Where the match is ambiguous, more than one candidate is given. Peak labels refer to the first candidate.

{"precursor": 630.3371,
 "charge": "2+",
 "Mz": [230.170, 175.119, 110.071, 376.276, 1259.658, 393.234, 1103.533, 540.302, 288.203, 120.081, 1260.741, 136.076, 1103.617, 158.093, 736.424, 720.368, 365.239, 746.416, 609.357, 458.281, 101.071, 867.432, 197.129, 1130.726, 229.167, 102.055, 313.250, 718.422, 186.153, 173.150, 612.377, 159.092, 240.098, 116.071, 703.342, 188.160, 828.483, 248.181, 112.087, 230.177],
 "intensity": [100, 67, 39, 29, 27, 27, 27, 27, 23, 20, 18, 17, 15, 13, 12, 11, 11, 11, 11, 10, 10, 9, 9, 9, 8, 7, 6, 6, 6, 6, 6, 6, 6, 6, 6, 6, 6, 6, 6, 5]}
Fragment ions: 175.119 is y1+ +R | 720.368 is y6+ | 867.432 is y7+ +F | 393.234 is b1+ +(tmt)-Y | 540.302 is b2+ +F | 736.424 is b4+ +PV | 158.093 is y1-NH3+ | 703.342 is y6-NH3+ | 365.239 is a1+ | 609.357 is a3+ | 1259.658 is p+ | 112.087 is imm. R-NH3 | 120.081 is imm. F | 136.076 is imm. Y | 230.170 is whole tag
First choice: (tmt)-YFPVFSDR
Estimated confidence: 95%
Other possibilities: none
Calculated monoisotopic mass: 1258.6549 Da | Matched intensity: 56% | Cleavages seen: 4 of 7 | Taxon: Homo sapiens | Precursor neutral mass: 1258.660 Da

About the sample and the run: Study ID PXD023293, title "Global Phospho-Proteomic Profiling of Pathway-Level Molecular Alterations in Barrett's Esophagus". Taxon: Homo sapiens. Sample details: material: esophageal biopsy; multiplexed: Barrett's esophagus, paired adjacent normal and non-Barrett's control biopsies. Protease used: trypsin. Data were collected on Q Exactive HF-X. Multiply charged fragments may be listed at their singly charged m/z, since the data were charge-deconvoluted.